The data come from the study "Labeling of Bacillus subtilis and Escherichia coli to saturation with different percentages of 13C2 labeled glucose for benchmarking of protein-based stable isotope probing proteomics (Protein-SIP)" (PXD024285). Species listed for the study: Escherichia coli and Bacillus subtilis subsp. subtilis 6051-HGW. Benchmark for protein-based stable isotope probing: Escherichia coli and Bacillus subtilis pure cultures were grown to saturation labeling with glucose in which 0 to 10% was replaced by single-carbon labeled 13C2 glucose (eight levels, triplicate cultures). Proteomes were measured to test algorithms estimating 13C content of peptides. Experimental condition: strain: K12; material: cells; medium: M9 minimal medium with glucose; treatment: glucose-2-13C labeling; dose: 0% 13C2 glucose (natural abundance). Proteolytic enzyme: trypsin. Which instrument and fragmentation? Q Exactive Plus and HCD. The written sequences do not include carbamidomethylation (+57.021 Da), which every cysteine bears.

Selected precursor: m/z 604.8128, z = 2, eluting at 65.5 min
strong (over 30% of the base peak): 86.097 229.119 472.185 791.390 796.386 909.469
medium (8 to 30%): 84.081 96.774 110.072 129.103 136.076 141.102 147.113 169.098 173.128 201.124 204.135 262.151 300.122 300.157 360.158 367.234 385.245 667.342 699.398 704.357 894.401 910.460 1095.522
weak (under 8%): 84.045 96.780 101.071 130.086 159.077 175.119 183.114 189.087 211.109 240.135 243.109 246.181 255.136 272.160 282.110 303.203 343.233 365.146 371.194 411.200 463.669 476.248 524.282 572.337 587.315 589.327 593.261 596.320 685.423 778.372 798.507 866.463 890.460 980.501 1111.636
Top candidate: LN(deam)AIESNYVGK - 0.99
Precursor mass error: +2.1 ppm | Intensity explained: 49% | Cleavages seen: 7 of 10 | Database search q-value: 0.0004 | Organism: Escherichia coli
Interpreted peaks: Imm-L/I (86.097); b2 (229.119); y7 (796.386); y8 (909.469); b3 (300.157); y1-H2O (129.103); Imm-K-NH3 (84.081); y1 (147.113); y2 (204.135); a2 (201.124); Imm-Y (136.076); y6 (667.342); y1-NH3 (130.086); a3 (272.160); y3 (303.203); Imm-E-H2O (84.045); y9 (980.501); y7-H2O (778.372); b2-H2O (211.109); internal SNY (365.146)